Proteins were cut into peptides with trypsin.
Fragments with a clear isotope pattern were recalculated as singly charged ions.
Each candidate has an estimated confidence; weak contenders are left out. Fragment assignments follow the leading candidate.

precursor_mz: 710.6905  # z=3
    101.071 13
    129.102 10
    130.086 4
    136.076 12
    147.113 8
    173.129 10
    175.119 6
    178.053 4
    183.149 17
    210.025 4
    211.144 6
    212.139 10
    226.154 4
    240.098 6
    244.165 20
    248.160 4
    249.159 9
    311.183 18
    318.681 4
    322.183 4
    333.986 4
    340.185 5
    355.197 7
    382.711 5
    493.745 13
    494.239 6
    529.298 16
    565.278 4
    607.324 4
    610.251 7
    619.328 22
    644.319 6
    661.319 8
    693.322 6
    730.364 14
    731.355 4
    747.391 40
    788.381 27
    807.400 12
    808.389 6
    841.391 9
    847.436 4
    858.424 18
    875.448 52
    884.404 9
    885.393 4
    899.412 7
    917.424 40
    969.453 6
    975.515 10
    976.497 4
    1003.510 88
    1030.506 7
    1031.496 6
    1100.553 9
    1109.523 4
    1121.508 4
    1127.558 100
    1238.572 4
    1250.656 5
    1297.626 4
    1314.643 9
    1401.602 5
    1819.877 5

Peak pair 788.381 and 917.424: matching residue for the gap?
The peaks are 129.043 apart, matching glutamate (E) with residue mass 129.043.

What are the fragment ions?
- immonium Q, 101.071
- y1-18, 129.102
- y1-17, 130.086
- y1, 147.113
- int. PI-28, 183.149
- int. PI, 211.144
- y2-18, 226.154
- y2, 244.165
- b3, 311.183
- int. PIE, 340.185
- y3-18, 355.197
- b9-17^2+, 493.745
- y5, 529.298
- b11^2+, 607.324
- b6, 619.328
- y6, 644.319
- b7-17, 730.364
- y7, 731.355
- b7, 747.391
- y8, 788.381
- b8-17, 858.424
- b8, 875.448
- y9-18, 899.412
- y9, 917.424
- a9, 975.515
- b9, 1003.510
- y10, 1030.506
- b10, 1100.553
- y11, 1127.558
- y17, 1819.877

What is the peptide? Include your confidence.
GPRPPNQQQPIEGSDGVEPK, 99%

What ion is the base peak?
m/z 1127.558 is y11: the last 11 residues (PIEGSDGVEPK), charge 1+.

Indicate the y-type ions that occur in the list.
y1, y2, y5, y6, y7, y8, y9, y10, y11 and y17.